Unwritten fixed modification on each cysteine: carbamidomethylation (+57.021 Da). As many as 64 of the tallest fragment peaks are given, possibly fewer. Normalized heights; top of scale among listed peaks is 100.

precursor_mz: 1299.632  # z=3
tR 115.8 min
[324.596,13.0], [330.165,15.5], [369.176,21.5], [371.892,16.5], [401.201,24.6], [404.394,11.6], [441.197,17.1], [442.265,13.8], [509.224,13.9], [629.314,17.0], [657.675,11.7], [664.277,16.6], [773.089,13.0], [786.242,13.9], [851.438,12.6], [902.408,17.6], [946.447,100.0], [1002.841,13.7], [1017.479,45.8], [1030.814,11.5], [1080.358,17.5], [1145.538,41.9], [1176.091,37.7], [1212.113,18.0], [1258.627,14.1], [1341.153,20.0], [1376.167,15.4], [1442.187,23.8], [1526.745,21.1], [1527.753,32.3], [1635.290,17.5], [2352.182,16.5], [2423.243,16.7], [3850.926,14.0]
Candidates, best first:
1) VASELESEGLMAEEAPAVQAQQQELLGAAPGKDEADSK [0.90]
Modified residues: none
Molecular formula: C163H266N44O64S
Theoretical neutral mass: 3895.8633 Da
Observed mass: 3895.874 Da
Identified fragments: 946.447 = y9, 1017.479 = y10, 1145.538 = y12, 1176.091 = y23++, 401.201 = int ASEL, 369.176 = b4-H2O, 1526.745 = y30++, 902.408 = b9, 629.314 = b6, 664.277 = y6, 330.165 = int SEL, 1376.167 = y27++, 1258.627 = y13

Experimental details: Species: Sparus aurata. The digesting enzyme was trypsin. The instrument used was Q Exactive.